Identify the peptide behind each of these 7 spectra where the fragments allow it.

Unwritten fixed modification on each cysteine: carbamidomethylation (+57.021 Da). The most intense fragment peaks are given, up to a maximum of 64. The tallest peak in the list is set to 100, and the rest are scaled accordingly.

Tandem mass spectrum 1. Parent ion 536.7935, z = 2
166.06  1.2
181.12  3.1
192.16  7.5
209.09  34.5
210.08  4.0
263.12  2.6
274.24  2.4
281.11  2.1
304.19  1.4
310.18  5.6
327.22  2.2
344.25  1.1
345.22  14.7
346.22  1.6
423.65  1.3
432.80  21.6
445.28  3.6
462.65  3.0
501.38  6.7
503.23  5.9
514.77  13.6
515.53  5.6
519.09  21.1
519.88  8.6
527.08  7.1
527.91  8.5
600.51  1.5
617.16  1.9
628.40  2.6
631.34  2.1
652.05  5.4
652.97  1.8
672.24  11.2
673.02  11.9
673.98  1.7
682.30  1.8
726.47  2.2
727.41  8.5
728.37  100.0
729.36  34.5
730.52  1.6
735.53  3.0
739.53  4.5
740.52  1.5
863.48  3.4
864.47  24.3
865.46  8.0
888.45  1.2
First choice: AHK(+8)PWPYR(+10)
Confidence in the match: 99%
Monoisotopic mass: 1071.5733 Da
Precursor mass error: -0.8 ppm
Share of listed intensity explained: 63%
Bond coverage: 6 of 7
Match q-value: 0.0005
Precursor neutral mass: 1071.572 Da
Explained peaks: 445.28 [y3], 631.34 [y4], 728.37 [y5], 864.47 [y6], 432.80 [y6^2], 501.38 [y7^2], 209.09 [b2], 345.22 [b3], 628.40 [b5], 888.45 [b7], 327.22 [b3-H2O], 181.12 [a2], 527.91 [prec-H2O^2], 729.36 [y5+i], 865.46 [y6+i]

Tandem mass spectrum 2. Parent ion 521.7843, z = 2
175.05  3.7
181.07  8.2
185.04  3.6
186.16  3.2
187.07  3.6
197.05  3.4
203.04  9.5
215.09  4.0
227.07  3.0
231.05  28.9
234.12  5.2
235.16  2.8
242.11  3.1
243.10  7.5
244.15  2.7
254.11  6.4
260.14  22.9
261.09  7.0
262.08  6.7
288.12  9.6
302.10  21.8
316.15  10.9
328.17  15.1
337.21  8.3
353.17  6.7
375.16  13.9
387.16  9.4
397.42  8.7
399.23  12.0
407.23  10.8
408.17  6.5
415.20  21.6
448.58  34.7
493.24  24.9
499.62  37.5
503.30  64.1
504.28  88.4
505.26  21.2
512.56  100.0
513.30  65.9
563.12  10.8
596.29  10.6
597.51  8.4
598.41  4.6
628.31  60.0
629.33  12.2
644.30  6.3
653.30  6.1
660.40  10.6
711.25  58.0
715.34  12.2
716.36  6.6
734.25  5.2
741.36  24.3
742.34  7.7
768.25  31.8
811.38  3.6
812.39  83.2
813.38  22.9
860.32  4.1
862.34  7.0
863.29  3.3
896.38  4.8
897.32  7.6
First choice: TEALTQAFR(+6)
Confidence in the match: 99%
Monoisotopic mass: 1041.5550 Da
Precursor mass error: -0.9 ppm
Share of listed intensity explained: 42%
Bond coverage: 6 of 8
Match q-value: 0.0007
Precursor neutral mass: 1041.554 Da
Explained peaks: 181.07 [y1], 328.17 [y2], 399.23 [y3], 628.31 [y5], 741.36 [y6], 812.39 [y7], 407.23 [y7^2], 231.05 [b2], 302.10 [b3], 415.20 [b4], 644.30 [b6], 715.34 [b7], 862.34 [b8], 203.04 [a2], 387.16 [a4], 512.56 [prec-H2O^2], 629.33 [y5+i], 716.36 [b7+i], 742.34 [y6+i], 813.38 [y7+i], 863.29 [b8+i]

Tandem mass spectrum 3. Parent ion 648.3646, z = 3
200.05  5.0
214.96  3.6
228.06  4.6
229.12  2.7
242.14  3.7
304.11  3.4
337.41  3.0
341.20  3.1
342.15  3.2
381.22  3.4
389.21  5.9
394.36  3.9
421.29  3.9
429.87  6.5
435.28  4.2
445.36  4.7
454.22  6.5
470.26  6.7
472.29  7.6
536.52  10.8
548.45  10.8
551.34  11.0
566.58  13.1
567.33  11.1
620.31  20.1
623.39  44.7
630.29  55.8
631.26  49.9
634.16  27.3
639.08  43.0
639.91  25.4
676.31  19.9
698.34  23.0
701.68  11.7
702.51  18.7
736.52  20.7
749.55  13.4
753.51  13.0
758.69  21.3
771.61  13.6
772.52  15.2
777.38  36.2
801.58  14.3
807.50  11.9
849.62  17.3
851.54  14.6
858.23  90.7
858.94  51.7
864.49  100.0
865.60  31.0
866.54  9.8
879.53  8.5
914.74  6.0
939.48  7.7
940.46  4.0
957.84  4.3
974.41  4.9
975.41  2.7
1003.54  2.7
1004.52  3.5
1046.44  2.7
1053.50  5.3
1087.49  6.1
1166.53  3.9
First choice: NIPLLFLQNITGFMVGR(+10)
Confidence in the match: 99%
Monoisotopic mass: 1942.0738 Da
Precursor mass error: -0.9 ppm
Share of listed intensity explained: 40%
Bond coverage: 12 of 16
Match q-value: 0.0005
Precursor neutral mass: 1942.072 Da
Explained peaks: 242.14 [y2], 341.20 [y3], 472.29 [y4], 676.31 [y6], 777.38 [y7], 389.21 [y7^2], 1004.52 [y9], 566.58 [y10^2], 623.39 [y11^2], 753.51 [y13^2], 858.23 [y15^2], 228.06 [b2], 551.34 [b5], 698.34 [b6], 939.48 [b8], 470.26 [b8^2], 1053.50 [b9], 1166.53 [b10], 634.16 [b11^2], 736.52 [b13^2], 851.54 [b15^2], 454.22 [y4-H2O], 849.62 [y15-H2O^2], 421.29 [b4-NH3], 200.05 [a2], 940.46 [b8+i]

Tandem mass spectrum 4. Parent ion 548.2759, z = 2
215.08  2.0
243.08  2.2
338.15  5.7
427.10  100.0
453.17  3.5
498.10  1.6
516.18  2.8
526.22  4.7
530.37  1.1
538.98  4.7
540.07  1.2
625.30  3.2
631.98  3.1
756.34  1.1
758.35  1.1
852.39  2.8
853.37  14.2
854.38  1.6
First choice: ELPGFVN(deam)YR
Confidence in the match: 99%
Monoisotopic mass: 1094.5397 Da
Precursor mass error: -2.2 ppm
Share of listed intensity explained: 91%
Bond coverage: 4 of 8
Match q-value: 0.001
Precursor neutral mass: 1094.537 Da
Explained peaks: 338.15 [y2], 453.17 [y3], 756.34 [y6], 853.37 [y7], 427.10 [y7^2], 243.08 [b2], 758.35 [b7], 526.22 [b5-H2O], 625.30 [b6-H2O], 215.08 [a2], 516.18 [a5], 854.38 [y7+i]

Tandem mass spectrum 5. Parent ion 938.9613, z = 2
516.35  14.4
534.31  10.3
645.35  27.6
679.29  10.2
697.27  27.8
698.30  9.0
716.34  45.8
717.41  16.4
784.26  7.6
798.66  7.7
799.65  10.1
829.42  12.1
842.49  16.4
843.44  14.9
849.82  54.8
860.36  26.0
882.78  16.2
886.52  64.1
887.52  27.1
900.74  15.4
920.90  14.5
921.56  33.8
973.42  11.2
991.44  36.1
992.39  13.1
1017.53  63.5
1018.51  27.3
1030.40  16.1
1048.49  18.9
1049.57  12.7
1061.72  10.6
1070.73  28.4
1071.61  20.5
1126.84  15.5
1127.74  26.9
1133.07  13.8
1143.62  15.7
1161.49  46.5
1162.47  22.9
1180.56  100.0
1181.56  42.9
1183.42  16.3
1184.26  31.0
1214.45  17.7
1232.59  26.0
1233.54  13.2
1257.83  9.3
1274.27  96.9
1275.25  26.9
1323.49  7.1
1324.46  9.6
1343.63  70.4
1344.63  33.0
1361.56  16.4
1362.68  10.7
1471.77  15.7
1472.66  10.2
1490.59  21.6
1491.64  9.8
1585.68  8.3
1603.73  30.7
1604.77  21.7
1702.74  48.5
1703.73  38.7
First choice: (ac)-YSLQYYMGLAEELVR
Confidence in the match: 85%
Monoisotopic mass: 1875.9077 Da
Precursor mass error: +0.2 ppm
Share of listed intensity explained: 68%
Bond coverage: 12 of 14
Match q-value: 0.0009
Precursor neutral mass: 1875.908 Da
Explained peaks: 516.35 [y4], 645.35 [y5], 716.34 [y6], 829.42 [y7], 886.52 [y8], 1017.53 [y9], 1180.56 [y10], 1343.63 [y11], 1471.77 [y12], 534.31 [b4], 697.27 [b5], 860.36 [b6], 991.44 [b7], 1048.49 [b8], 1161.49 [b9], 1232.59 [b10], 1361.56 [b11], 1490.59 [b12], 1603.73 [b13], 1702.74 [b14], 679.29 [b5-H2O], 842.49 [b6-H2O], 973.42 [b7-H2O], 1030.40 [b8-H2O], 1214.45 [b10-H2O], 1585.68 [b13-H2O], 698.30 [b5+i], 717.41 [y6+i], 887.52 [y8+i], 992.39 [b7+i], 1018.51 [y9+i], 1049.57 [b8+i], 1162.47 [b9+i], 1181.56 [y10+i], 1233.54 [b10+i], 1344.63 [y11+i], 1362.68 [b11+i], 1491.64 [b12+i], 1604.77 [b13+i], 1703.73 [b14+i]

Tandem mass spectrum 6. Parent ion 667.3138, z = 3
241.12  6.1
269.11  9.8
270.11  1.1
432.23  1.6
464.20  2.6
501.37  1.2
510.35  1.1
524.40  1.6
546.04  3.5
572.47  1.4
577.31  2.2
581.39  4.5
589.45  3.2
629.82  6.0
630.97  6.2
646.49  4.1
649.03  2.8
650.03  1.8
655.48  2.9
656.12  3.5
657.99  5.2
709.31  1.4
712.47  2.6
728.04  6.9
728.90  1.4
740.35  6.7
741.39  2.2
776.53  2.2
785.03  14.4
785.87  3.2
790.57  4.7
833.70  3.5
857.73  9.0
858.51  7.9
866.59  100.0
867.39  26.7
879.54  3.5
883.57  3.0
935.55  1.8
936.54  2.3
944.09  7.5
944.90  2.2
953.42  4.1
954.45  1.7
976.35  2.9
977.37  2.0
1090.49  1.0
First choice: (+26)-LEYNYNSHNVYIMADK
Confidence in the match: 75%
Precursor neutral mass: 1998.920 Da
Explained peaks: 464.20 [y4], 577.31 [y5], 740.35 [y6], 953.42 [y8], 1090.49 [y9], 589.45 [y10^2], 646.49 [y11^2], 728.04 [y12^2], 785.03 [y13^2], 866.59 [y14^2], 269.11 [b2], 709.31 [b5], 581.39 [b9^2], 630.97 [b10^2], 712.47 [b11^2], 241.12 [a2], 857.73 [y14-H2O^2 or y14-NH3^2], 741.39 [y6+i], 954.45 [y8+i]

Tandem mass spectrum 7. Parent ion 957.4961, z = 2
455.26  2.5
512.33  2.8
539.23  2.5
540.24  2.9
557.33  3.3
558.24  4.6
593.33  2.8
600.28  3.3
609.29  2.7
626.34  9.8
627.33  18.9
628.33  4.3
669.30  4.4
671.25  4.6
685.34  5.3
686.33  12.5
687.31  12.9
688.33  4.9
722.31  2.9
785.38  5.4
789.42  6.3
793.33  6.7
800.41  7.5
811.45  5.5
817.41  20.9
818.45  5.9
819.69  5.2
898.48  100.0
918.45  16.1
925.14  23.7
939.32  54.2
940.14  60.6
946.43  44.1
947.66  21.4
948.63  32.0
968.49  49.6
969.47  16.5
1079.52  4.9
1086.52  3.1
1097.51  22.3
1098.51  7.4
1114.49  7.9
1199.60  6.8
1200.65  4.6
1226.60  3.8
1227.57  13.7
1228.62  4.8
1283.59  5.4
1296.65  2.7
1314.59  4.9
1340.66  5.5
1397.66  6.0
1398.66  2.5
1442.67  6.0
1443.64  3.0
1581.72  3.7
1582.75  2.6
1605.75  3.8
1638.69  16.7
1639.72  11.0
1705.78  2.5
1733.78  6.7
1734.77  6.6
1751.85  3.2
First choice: LR(+6)GPSGGGEEPALSQYQR(+6)
Confidence in the match: 99%
Monoisotopic mass: 1912.9794 Da
Precursor mass error: -0.9 ppm
Share of listed intensity explained: 52%
Bond coverage: 14 of 17
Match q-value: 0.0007
Precursor neutral mass: 1912.978 Da
Explained peaks: 600.28 [y4], 687.31 [y5], 800.41 [y6], 968.49 [y8], 1097.51 [y9], 1226.60 [y10], 1283.59 [y11], 1340.66 [y12], 1397.66 [y13], 1581.72 [y15], 1638.69 [y16], 688.33 [b8], 817.41 [b9], 946.43 [b10], 1114.49 [b12], 1227.57 [b13], 1314.59 [b14], 1442.67 [b15], 1605.75 [b16], 1733.78 [b17], 455.26 [y3-NH3], 669.30 [y5-H2O], 1079.52 [y9-H2O], 557.33 [b6-NH3], 1296.65 [b14-H2O], 789.42 [a9], 918.45 [a10], 1086.52 [a12], 1199.60 [a13], 1705.78 [a17], 948.63 [prec-H2O^2], 818.45 [b9+i], 969.47 [y8+i], 1098.51 [y9+i], 1228.62 [b13+i], 1398.66 [y13+i], 1443.64 [b15+i], 1582.75 [y15+i], 1639.72 [y16+i], 1734.77 [b17+i]

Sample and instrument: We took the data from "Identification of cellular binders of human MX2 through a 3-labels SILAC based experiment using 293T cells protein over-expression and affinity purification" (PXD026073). organism=Homo sapiens. Protease: trypsin. The data come from LTQ Orbitrap Velos. Low-resolution MS/MS; allow 0.5 m/z on fragment masses.